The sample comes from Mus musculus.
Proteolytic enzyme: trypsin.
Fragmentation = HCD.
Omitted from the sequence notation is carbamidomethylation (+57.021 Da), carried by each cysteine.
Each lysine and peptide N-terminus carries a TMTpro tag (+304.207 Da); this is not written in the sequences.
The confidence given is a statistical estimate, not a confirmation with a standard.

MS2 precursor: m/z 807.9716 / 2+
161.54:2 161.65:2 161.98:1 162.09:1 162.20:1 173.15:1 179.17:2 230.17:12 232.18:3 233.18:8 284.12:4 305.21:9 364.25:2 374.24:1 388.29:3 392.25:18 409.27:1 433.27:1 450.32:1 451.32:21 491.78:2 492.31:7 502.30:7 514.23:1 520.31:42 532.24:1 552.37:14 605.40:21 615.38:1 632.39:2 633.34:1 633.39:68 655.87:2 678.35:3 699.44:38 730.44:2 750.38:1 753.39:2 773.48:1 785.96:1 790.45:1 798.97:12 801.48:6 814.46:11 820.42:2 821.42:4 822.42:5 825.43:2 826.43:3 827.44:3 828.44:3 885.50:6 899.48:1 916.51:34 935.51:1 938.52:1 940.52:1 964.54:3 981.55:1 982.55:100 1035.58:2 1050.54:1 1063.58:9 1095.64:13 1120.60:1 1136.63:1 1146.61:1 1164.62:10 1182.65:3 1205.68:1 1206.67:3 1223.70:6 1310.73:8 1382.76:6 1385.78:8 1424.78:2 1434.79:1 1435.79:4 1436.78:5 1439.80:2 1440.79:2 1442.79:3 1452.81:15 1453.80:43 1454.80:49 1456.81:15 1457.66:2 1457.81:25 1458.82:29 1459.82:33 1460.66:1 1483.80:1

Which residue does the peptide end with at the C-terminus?
Lysine (K)

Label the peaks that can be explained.
451.32 is y1; 552.37 is y2; 699.44 is y3; 814.46 is y4; 885.50 is y5; 982.55 is y6; 491.78 is y6++; 1095.64 is y7; 1223.70 is y8; 392.25 is b1; 520.31 is b2; 633.39 is b3; 730.44 is b4; 801.48 is b5; 916.51 is b6; 1063.58 is b7; 1164.62 is b8; 964.54 is y6-H2O; 1205.68 is y8-H2O; 1206.67 is y8-NH3; 502.30 is b2-H2O; 615.38 is b3-H2O; 899.48 is b6-NH3; 1146.61 is b8-H2O; 364.25 is a1; 492.31 is a2; 605.40 is a3; 773.48 is a5; 1035.58 is a7; 1136.63 is a8; 798.97 is precursor-H2O++; 284.12 is internal PAD; 532.24 is internal PADFT; 305.21 is tag ion

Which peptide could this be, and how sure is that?
SQLPADFTK 90%